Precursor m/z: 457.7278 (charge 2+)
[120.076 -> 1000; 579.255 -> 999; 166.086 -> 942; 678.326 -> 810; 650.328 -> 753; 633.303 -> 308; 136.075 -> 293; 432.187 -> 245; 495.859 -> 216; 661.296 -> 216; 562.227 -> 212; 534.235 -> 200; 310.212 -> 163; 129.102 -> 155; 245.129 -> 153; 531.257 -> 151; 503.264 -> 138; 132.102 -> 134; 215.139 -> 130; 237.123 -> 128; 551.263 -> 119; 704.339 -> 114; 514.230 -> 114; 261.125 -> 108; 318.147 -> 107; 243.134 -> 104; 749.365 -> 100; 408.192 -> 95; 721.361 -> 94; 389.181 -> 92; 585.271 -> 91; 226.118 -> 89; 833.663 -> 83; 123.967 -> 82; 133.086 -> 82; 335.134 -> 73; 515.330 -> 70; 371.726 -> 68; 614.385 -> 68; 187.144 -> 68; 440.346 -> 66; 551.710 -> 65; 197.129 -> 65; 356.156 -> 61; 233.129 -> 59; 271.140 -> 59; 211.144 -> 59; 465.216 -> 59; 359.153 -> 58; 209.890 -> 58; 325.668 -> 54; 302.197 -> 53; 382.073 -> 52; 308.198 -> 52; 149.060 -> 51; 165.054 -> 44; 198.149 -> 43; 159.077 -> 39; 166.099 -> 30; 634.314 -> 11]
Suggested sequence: FPYGNVAF
Probability: 98%
Alternatives: none close
Mods: none; Chemical formula: C46H59N9O11; Calculated monoisotopic mass: 913.4334 Da; Share of listed intensity explained: 54%; Protein match: Pre-mRNA 3'-end-processing factor FIP1 (FIP1L1, Q6UN15); Residues: 424-431; Stretches of unproven order: F1-P2
Fragment annotation: 166.086 is y1; 237.123 is y2; 245.129 is b2; 408.192 is b3; 465.216 is b4; 579.255 is b5; 678.326 is b6; 749.365 is b7; 562.227 is b5-NH3; 661.296 is b6-NH3; 551.263 is a5; 650.328 is a6; 271.140 is internal GNV; 318.147 is internal PYG; 335.134 is internal YGN; 432.187 is internal PYGN; 531.257 is internal PYGNV; 136.075 is imm(Y)

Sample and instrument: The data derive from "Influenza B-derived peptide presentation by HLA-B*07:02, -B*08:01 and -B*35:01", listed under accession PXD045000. The sample analysed here came from Homo sapiens. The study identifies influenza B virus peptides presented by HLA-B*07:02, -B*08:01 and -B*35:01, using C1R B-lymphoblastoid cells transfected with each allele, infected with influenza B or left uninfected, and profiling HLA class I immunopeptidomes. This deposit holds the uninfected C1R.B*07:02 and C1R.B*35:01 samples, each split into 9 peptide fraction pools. Conditions of this sample: strain: C1R.B*35:01; material: B-lymphoblastoid cells; genotype: transfected with HLA-B*35:01; treatment: uninfected; extract: HLA class I peptides immunopurified with W6/32 antibody; fraction: pool 7. No protease digestion was performed before the peptides were measured. Tandem mass spectra were obtained on Q Exactive.